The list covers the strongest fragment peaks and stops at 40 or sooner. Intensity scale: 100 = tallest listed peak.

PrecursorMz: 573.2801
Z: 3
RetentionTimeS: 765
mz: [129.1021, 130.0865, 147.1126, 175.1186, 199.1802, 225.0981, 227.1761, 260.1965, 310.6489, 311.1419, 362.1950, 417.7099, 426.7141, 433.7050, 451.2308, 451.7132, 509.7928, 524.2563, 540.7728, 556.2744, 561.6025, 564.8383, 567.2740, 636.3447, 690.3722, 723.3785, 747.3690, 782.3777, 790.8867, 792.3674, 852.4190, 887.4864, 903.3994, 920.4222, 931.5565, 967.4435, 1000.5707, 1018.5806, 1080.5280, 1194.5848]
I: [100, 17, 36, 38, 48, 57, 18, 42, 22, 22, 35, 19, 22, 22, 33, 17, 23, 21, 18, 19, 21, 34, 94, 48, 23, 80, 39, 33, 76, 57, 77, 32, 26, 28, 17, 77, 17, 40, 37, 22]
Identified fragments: 175.1186 y1 +R; 451.2308 y3 +FE; 636.3447 y5 +GK; 723.3785 y6 +S; 362.1950 y6^2; 852.4190 y7 +E; 426.7141 y7^2; 967.4435 y8 +D; 1080.5280 y9 +L; 540.7728 y9^2; 1194.5848 y10 +N; 747.3690 y13^2 +GNK; 790.8867 y14^2 +S; 225.0981 b2 +HS; 524.2563 b5 +GNK; 433.7050 b8^2 +NLD; 417.7099 y7-18^2; 782.3777 y14-17^2; 310.6489 b6-18^2; 311.1419 b6-17^2; 567.2740 prec-18^3
Putative peptide: HSGNKNLDESGKFER
Est. probability: 99%
Mods: none; Monoisotopic mass: 1716.8180 Da; Share of listed intensity explained: 59%; Backbone bonds with an ion: 10 of 14; Protein match: Apolipophorins (100120378, A0A7M7G5E8); Location: 1757-1771; Taxon: Nasonia vitripennis; Order taken from the database: G3-K5, G11-K12, F13-E14

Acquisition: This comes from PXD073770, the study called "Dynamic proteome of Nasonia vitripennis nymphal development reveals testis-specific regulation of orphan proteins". Sample from Nasonia vitripennis. Peptides were generated by digestion with trypsin. Spectra were acquired on Q Exactive HF.